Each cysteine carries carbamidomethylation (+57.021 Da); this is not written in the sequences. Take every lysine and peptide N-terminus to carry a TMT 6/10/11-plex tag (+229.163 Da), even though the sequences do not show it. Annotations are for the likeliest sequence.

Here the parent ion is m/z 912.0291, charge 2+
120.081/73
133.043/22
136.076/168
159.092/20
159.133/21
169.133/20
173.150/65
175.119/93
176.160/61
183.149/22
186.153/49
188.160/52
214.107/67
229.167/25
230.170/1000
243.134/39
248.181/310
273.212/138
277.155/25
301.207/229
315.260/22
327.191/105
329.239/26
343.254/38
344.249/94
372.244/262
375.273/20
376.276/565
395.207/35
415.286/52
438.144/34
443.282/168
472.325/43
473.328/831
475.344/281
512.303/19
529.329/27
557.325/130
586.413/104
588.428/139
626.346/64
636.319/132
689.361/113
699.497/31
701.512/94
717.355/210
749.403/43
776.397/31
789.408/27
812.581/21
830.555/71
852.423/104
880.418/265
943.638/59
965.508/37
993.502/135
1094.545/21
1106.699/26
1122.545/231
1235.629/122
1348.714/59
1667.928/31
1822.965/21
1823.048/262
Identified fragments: 376.28 y1+, 475.34 y2+, 588.43 y3+, 701.51 y4+, 830.56 y5+, 943.64 y6+, 472.33 y6++, 1106.70 y7+, 301.21 b1+, 372.24 b2+, 443.28 b3+, 557.33 b4+, 717.36 b5+, 880.42 b6+, 993.50 b7+, 1122.55 b8+, 1235.63 b9+, 1348.71 b10+, 273.21 a1+, 344.25 a2+, 415.29 a3+, 529.33 a4+, 689.36 a5+, 852.42 a6+, 965.51 a7+, 1094.55 a8+, 1823.05 precursor+, 243.13 internal-IE, 277.16 internal-YI, 438.14 internal-NCY, 133.04 C(cam) immonium, 136.08 Y immonium, 230.17 cleaved tag
Candidates, best first: {"AAANCYIELIVK": "almost certain, 99%"}
Mods: only the fixed ones | Elemental formula: C77[13C]8H141N17[15N]2O22S | Calculated monoisotopic mass: 1822.0428 Da | Precursor mass error: +0.4 ppm | Intensity explained: 68% | Order taken from the database: none

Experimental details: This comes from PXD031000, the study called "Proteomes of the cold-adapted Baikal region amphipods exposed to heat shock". Conditions of this sample: organism: Eulimnogammarus cyaneus; material: whole body; mixed conditions: heat shock (24.6 °C, 24 h), control 6 °C before and after exposition, pooled reference. Proteins were digested with trypsin. The mass spectrometer used for acquisition was Q Exactive. Fragment peaks have been charge-reduced to 1+ wherever their charge could be determined.